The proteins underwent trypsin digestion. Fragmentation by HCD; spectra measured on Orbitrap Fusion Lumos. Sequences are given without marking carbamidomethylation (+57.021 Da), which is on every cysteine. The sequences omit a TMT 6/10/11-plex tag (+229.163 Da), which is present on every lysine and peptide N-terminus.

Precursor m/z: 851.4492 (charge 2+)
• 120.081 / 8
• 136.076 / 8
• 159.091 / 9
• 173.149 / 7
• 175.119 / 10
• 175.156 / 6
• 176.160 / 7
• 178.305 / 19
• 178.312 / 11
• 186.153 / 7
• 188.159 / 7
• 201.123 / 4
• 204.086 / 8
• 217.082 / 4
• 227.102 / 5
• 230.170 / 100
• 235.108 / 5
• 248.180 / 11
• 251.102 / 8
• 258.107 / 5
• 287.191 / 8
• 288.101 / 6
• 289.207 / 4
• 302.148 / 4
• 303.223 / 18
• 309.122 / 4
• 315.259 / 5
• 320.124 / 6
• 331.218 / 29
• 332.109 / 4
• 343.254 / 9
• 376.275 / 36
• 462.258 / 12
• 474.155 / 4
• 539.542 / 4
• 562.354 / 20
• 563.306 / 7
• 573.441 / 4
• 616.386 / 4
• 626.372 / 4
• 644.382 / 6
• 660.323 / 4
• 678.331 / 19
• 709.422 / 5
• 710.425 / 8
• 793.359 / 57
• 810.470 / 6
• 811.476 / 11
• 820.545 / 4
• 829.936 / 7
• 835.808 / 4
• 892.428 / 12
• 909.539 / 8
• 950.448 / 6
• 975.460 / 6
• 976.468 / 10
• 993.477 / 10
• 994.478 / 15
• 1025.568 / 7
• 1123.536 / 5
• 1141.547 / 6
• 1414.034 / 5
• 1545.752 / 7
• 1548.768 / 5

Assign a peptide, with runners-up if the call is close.
1. TMTDDVTFWK: 0.99

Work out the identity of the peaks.
* 120.08 = imm. F
* 159.09 = imm. W
* 230.17 = tag ion
* 303.22 = a1
* 331.22 = b1
* 332.11 = internal TDD
* 376.28 = y1
* 462.26 = b2
* 562.35 = y2
* 563.31 = b3
* 660.32 = b4-H2O
* 678.33 = b4
* 709.42 = y3
* 793.36 = b5
* 810.47 = y4
* 892.43 = b6
* 909.54 = y5
* 975.46 = b7-H2O
* 993.48 = b7

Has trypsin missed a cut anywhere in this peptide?
No missed cleavages.

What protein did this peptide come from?
Clathrin heavy chain 1 (Cltc, Q68FD5), residues 103 to 112 (not unique: other genes encoding it, 1).

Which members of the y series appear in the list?
y1, y2, y3, y4 and y5.